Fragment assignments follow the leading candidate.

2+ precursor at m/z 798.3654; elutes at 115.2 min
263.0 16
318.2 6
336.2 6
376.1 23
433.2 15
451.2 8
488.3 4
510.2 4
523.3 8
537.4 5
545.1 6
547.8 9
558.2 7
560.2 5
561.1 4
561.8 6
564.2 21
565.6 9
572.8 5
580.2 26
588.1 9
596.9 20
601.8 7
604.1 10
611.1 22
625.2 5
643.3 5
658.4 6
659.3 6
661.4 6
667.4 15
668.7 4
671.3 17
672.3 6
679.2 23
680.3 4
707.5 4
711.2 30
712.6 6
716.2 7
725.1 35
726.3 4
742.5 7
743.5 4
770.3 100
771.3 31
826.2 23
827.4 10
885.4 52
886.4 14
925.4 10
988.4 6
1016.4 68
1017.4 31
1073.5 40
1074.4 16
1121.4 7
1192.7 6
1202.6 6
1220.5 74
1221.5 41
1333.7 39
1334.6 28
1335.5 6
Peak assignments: 263.0 y2, 376.1 y3, 523.3 y4, 580.2 y5, 711.2 y6, 826.2 y7, 925.4 y8, 558.2 b4, 671.3 b5, 770.3 b6, 885.4 b7, 1016.4 b8, 1073.5 b9, 1220.5 b10, 1333.7 b11, 667.4 b11++, 1202.6 b10-H2O, 643.3 a5, 988.4 a8, 725.1 y12++ or b12++, 672.3 b5 M+1, 771.3 b6 M+1, 827.4 y7 M+1, 886.4 b7 M+1, 1017.4 b8 M+1, 1074.4 b9 M+1, 1221.5 b10 M+1, 1334.6 b11 M+1
First choice: FIHC(cam)LVDMGFLDE - almost certain
PTMs: carbamidomethylation on C4
Monoisotopic mass: 1594.7160 Da
Mass error: +0.2 ppm
Share of listed intensity explained: 73%
Backbone bonds with an ion: 8 of 12
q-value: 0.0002
Stretches of unproven order: F1-C4, D12-E13

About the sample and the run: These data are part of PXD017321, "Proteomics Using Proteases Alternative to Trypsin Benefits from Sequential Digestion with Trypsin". Biological source: Schizosaccharomyces pombe OY26. Recorded for this sample: strain: oy26; material: whole cell lysate; extract: in-gel digest with GluC. Digestion was done with Glu-C. Spectra were acquired by CID fragmentation; the instrument was LTQ Orbitrap Elite. MS2 resolution: low (0.5 m/z tolerance).